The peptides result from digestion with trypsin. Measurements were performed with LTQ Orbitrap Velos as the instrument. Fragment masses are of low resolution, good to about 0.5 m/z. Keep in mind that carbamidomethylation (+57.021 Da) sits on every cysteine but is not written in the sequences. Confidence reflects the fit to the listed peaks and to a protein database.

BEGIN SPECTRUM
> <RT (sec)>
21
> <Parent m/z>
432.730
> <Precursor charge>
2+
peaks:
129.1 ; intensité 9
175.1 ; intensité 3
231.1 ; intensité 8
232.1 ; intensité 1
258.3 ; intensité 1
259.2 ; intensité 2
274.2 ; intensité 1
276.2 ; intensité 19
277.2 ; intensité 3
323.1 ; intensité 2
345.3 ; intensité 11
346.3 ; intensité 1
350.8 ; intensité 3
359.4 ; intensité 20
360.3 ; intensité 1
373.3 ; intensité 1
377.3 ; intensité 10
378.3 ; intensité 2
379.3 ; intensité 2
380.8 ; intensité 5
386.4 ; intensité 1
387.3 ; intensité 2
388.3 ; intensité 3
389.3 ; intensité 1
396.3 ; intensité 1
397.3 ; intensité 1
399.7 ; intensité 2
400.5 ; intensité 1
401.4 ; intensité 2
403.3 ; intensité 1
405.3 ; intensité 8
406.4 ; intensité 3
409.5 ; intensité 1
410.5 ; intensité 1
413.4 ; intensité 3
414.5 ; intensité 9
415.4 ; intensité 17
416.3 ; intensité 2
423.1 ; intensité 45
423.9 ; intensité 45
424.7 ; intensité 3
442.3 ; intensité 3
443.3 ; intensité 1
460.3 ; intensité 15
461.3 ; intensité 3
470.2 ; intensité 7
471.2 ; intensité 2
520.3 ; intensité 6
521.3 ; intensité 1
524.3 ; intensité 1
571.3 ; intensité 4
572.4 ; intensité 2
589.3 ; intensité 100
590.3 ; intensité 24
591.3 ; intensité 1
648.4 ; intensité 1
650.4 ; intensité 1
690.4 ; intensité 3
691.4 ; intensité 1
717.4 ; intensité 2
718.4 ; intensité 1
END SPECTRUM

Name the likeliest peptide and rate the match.
FKEDAVR [very strong]

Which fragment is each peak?
175.1 y(1), 259.2 b(2)-NH3, 276.2 b(2), 345.3 y(3), 359.4 y(6)++, 377.3 a(3), 387.3 b(3)-H2O, 388.3 b(3)-NH3, 389.3 b(3)-NH3 isotope, 405.3 b(3), 406.4 b(3) isotope, 442.3 y(4)-H2O, 460.3 y(4), 461.3 y(4) isotope, 520.3 b(4), 521.3 b(4) isotope, 571.3 y(5)-H2O, 589.3 y(5), 590.3 y(5) isotope, 690.4 b(6), 691.4 b(6) isotope, 717.4 y(6), 718.4 y(6) isotope

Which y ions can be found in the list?
y1, y3, y4, y5 and y6.

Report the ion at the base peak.
The ion y(5) accounts for m/z 589.3: the last 5 residues (EDAVR), charge 1+.

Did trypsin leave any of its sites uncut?
1 in total, after K2.

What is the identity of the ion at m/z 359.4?
The signal at m/z 359.4 corresponds to y(6)++, namely the last 6 residues (KEDAVR), charge 2+.